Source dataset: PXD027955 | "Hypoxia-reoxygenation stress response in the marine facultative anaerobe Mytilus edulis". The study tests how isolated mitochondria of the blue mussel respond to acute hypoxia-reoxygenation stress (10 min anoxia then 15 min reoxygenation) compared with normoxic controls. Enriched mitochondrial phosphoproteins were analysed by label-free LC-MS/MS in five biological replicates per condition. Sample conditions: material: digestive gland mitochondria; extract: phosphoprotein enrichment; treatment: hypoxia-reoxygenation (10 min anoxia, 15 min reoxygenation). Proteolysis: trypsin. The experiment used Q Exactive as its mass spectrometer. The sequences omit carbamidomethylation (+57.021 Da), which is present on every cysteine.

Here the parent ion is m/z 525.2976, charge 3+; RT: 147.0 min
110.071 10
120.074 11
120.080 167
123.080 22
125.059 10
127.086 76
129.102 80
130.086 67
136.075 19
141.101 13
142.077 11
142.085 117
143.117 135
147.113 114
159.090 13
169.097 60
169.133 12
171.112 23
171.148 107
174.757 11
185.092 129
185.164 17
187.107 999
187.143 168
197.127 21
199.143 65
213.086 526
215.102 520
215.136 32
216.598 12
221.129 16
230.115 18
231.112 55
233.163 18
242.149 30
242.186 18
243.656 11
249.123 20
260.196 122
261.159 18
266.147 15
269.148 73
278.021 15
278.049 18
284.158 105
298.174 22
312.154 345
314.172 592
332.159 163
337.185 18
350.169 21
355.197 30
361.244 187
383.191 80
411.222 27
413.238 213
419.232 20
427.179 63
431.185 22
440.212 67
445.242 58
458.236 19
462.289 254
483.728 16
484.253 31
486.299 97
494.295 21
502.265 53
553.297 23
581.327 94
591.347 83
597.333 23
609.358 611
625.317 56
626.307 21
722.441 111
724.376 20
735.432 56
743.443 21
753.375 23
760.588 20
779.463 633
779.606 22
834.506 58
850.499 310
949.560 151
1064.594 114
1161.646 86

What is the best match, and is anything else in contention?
{"DVVVPDVAGIFTTLK": 0.99}

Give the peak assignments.
147.113 (y1), 260.196 (y2), 361.244 (y3), 462.289 (y4), 609.358 (y5), 722.441 (y6), 779.463 (y7), 850.499 (y8), 949.560 (y9), 1064.594 (y10), 1161.646 (y11), 581.327 (y11^2), 215.102 (b2), 314.172 (b3), 413.238 (b4), 625.317 (b6), 129.102 (y1-18), 130.086 (y1-17), 242.186 (y2-18), 591.347 (y5-18), 187.107 (a2), 143.117 (VA-28 internal), 169.133 (VP-28 internal), 171.112 (VA internal), 171.148 (VV-28 internal), 185.092 (PD-28 internal), 187.143 (TL-28 internal), 197.127 (VP internal), 199.143 (VV internal), 213.086 (PD internal), 215.136 (TL internal), 221.129 (FT-28 internal), 231.112 (FT-18 internal), 233.163 (IF-28 internal), 242.149 (AGI internal), 249.123 (FT internal), 261.159 (IF internal), 312.154 (VPD internal), 332.159 (FTT-18 internal), 350.169 (FTT internal), 383.191 (PDVA internal), 411.222 (VVPD internal), 440.212 (PDVAG internal), 553.297 (PDVAGI internal), 120.080 (immonium F)